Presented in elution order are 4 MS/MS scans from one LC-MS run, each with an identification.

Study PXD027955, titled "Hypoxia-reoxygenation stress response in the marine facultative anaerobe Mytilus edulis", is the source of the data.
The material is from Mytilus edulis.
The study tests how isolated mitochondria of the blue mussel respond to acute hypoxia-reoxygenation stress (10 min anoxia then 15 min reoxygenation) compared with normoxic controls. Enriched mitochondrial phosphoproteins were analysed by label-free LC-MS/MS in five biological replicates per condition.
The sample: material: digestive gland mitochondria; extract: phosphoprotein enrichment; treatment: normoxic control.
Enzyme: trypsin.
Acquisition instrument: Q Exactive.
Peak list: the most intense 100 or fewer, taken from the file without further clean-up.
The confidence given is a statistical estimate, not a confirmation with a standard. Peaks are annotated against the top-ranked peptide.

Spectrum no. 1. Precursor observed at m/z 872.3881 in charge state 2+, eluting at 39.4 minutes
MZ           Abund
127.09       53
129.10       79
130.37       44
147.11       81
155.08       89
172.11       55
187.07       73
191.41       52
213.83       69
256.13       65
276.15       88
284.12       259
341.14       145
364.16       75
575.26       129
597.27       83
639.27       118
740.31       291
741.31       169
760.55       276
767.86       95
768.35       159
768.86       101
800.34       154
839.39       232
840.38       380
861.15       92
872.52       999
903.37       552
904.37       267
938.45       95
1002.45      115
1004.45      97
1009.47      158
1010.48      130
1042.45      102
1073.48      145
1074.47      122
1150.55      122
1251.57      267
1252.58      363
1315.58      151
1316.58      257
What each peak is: 147.11 = y1 +K, 276.15 = y2 +E, 639.27 = y5 +SM[Oxidation]E, 740.31 = y6 +T, 903.37 = y7 +Y, 1002.45 = y8 +V, 1073.48 = y9 +A, 1315.58 = y12 +GGQ, 840.38 = b10, 129.10 = y1-H2O, 575.26 = y5-CH4SO, 938.45 = y8-CH4SO, 284.12 = internal PGE, 341.14 = internal GPGE, 741.31 = y6 isotope, 904.37 = y7 isotope, 1074.47 = y9 isotope, 1316.58 = y12 isotope
Ranking: {"SGPGEGGQAVYTSM[Oxidation]EEK isolated at M+1": "secure, 98%"}
Mods: oxidation on M14 | Measured neutral mass: 1742.762 Da (M+1 peak)

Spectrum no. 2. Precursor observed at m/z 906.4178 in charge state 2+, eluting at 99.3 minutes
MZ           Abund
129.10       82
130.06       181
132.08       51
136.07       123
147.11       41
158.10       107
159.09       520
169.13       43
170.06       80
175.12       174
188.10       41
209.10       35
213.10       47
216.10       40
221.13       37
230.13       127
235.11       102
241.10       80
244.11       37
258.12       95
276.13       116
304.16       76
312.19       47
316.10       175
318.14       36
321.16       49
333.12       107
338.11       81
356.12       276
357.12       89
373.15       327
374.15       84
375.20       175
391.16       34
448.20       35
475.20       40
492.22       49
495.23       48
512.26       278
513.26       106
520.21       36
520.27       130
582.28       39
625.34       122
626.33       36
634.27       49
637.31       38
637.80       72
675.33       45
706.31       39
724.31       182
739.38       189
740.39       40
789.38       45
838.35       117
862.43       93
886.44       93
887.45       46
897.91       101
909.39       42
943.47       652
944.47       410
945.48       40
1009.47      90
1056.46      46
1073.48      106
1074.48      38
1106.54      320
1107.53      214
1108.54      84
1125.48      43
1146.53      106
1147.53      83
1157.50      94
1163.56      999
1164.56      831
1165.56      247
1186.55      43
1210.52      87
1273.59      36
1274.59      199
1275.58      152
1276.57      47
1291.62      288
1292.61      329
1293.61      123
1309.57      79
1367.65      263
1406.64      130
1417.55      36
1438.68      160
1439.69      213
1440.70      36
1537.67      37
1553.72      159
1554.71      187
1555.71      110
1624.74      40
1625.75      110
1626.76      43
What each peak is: 175.12 = y1 +R, 304.16 = y2 +E, 375.20 = y3 +A, 512.26 = y4 +H, 625.34 = y5 +L, 739.38 = y6 +N, 886.44 = y7 +F, 943.47 = y8 +G, 1106.54 = y9 +Y, 1163.56 = y10 +G, 582.28 = y10++, 1291.62 = y11 +Q, 1438.68 = y12 +F, 1553.72 = y13 +D, 1624.74 = y14 +A, 258.12 = b2 +WA, 373.15 = b3 +D, 158.10 = y1-NH3, 495.23 = y4-NH3, 1146.53 = y10-NH3, 1273.59 = y11-H2O, 1274.59 = y11-NH3, 637.31 = y11-H2O++, 637.80 = y11-NH3++, 230.13 = a2, 209.10 = internal HA, 276.13 = internal FQ, 391.16 = internal DFQ, 136.07 = Imm-Y, 159.09 = Imm-W, 374.15 = b3 isotope, 513.26 = y4 isotope, 740.39 = y6 isotope, 887.45 = y7 isotope, 944.47 = y8 isotope, 945.48 = y8 2nd isotope, 1107.53 = y9 isotope, 1108.54 = y9 2nd isotope, 1147.53 = y10-NH3 isotope, 1164.56 = y10 isotope, 1165.56 = y10 2nd isotope, 1275.58 = y11-NH3 isotope, 1292.61 = y11 isotope, 1293.61 = y11 2nd isotope, 1439.69 = y12 isotope, 1440.70 = y12 2nd isotope, 1554.71 = y13 isotope, 1555.71 = y13 2nd isotope, 1625.75 = y14 isotope, 1626.76 = y14 2nd isotope
Ranking: {"WADFQGYGFNLHAER isolated at M+1": "secure, 99%"}
Mods: none | Measured neutral mass: 1810.821 Da (M+1 peak)

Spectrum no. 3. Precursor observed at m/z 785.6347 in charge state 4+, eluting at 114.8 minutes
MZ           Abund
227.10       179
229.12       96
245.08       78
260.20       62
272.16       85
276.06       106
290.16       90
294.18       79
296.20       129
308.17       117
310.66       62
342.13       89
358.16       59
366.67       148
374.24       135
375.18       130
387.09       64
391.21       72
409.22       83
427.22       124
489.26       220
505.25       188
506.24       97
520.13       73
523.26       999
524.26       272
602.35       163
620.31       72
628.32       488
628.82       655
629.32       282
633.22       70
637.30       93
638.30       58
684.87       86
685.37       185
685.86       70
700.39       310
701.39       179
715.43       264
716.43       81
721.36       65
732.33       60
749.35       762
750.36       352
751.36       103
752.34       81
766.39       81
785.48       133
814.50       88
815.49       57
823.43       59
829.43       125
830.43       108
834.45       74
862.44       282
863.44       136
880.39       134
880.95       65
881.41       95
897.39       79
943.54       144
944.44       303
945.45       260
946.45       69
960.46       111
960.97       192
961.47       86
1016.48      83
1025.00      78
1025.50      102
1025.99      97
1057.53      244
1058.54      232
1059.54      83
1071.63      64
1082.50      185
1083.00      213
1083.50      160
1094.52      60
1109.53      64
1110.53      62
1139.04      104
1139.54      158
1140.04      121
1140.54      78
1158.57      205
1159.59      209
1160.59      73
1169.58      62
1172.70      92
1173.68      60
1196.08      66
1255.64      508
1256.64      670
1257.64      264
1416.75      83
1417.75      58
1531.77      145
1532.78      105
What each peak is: 260.20 = y2 +IK, 374.24 = y3 +N, 489.26 = y4 +D, 602.35 = y5 +I, 715.43 = y6 +L, 814.50 = y7 +V, 943.54 = y8 +E, 1071.63 = y9 +K, 1416.75 = y12 +DET, 1531.77 = y13 +D, 766.39 = y13++, 960.46 = y16++ +C[Carbamidomethyl]DI, 1082.50 = y18++ +DE, 1139.04 = y19++ +L, 944.44 = y24+++, 308.17 = b3 +HAV, 409.22 = b4 +T, 523.26 = b5 +N, 620.31 = b6 +P, 310.66 = b6++, 749.35 = b7 +E, 375.18 = b7++, 862.44 = b8 +I, 290.16 = b3-H2O, 391.21 = b4-H2O, 505.25 = b5-H2O, 732.33 = b7-NH3, 366.67 = b7-NH3++, 721.36 = a7, 227.10 = internal PE, 229.12 = internal LD, 245.08 = internal DE, 272.16 = internal AVT, 276.06 = internal C[Carbamidomethyl]D, 358.16 = internal LDE, 520.13 = internal DEC[Carbamidomethyl]D, 524.26 = b5 isotope, 716.43 = y6 isotope, 750.36 = b7 isotope, 751.36 = b7 2nd isotope, 863.44 = b8 isotope, 960.97 = y16++ isotope, 961.47 = y16++ 2nd isotope, 1083.00 = y18++ isotope, 1083.50 = y18++ 2nd isotope, 1139.54 = y19++ isotope, 1140.04 = y19++ 2nd isotope, 1140.54 = y19++ 3rd isotope, 1417.75 = y12 isotope, 1532.78 = y13 isotope
Ranking: {"HAVTNPEILDEC[Carbamidomethyl]DIDDETKEVLIDNIK isolated at M+1": "secure, 99%"}
Mods: carbamidomethylation on C12 | Measured neutral mass: 3138.510 Da (M+1 peak)

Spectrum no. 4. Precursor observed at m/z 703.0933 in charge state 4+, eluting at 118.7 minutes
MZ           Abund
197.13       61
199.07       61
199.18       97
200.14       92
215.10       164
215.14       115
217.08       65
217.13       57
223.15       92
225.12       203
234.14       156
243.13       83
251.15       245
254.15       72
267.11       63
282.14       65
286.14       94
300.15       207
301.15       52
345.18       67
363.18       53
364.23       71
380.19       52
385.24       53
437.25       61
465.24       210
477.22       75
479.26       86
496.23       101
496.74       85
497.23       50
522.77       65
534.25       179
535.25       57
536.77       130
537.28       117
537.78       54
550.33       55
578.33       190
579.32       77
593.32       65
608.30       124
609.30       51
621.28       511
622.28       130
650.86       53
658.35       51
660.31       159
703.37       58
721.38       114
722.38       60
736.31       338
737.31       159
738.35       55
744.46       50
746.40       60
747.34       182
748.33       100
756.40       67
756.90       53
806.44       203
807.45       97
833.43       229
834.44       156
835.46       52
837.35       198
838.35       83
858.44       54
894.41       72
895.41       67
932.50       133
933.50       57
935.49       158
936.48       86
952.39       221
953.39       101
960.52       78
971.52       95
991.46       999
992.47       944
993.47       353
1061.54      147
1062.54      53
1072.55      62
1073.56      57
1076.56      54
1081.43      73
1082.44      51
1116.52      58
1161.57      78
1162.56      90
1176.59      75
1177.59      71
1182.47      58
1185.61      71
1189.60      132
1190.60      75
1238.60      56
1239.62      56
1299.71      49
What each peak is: 234.14 = y2 +SK, 363.18 = y3 +E, 477.22 = y4 +N, 534.25 = y5 +G, 621.28 = y6 +S, 736.31 = y7 +D, 837.35 = y8 +T, 952.39 = y9 +D, 1081.43 = y10 +E, 1182.47 = y11 +T, 215.10 = b2 +DV, 465.24 = b4 +LH, 578.33 = b5 +L, 806.44 = b7 +LD, 935.49 = b8 +E, 1072.55 = b9 +H, 536.77 = b9++, 1185.61 = b10 +L, 593.32 = b10++, 345.18 = y3-H2O, 437.25 = a4, 364.23 = internal LHL, 380.19 = internal EHL, 479.26 = internal HLLD, 535.25 = y5 isotope, 537.28 = b9++ isotope, 537.78 = b9++ 2nd isotope, 622.28 = y6 isotope, 737.31 = y7 isotope, 807.45 = b7 isotope, 838.35 = y8 isotope, 953.39 = y9 isotope, 1082.44 = y10 isotope
Ranking: {"DVLHLLDEHLLKEATEDTDSGNESK isolated at M+1": "secure, 99%"}
Mods: none | Measured neutral mass: 2808.344 Da (M+1 peak)